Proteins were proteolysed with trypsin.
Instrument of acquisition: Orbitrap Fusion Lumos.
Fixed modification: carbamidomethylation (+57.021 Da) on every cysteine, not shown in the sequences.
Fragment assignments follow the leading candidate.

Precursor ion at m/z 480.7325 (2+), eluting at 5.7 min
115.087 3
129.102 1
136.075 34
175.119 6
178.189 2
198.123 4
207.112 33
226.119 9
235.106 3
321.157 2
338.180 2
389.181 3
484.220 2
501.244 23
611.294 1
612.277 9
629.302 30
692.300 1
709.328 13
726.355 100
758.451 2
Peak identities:
* 136.075 = immonium Y
* 175.119 = y1
* 198.123 = internal-PQ-CO
* 207.112 = a2
* 226.119 = internal-PQ
* 235.106 = b2
* 321.157 = y2-NH3
* 338.180 = y2
* 389.181 = internal-YPQ
* 484.220 = y3-NH3
* 501.244 = y3
* 611.294 = y4-H2O
* 612.277 = y4-NH3
* 629.302 = y4
* 709.328 = y5-NH3
* 726.355 = y5
Potential peptides:
* AYPQYYR, probability 99%
Molecular formula: C46H61N11O12
Theoretical neutral mass: 959.4501 Da
Mass error: +0.3 ppm
Explained intensity: 97%
Bonds covered: 5 of 6
Neutral mass: 959.450 Da
Residues whose order the peaks leave open: A1-Y2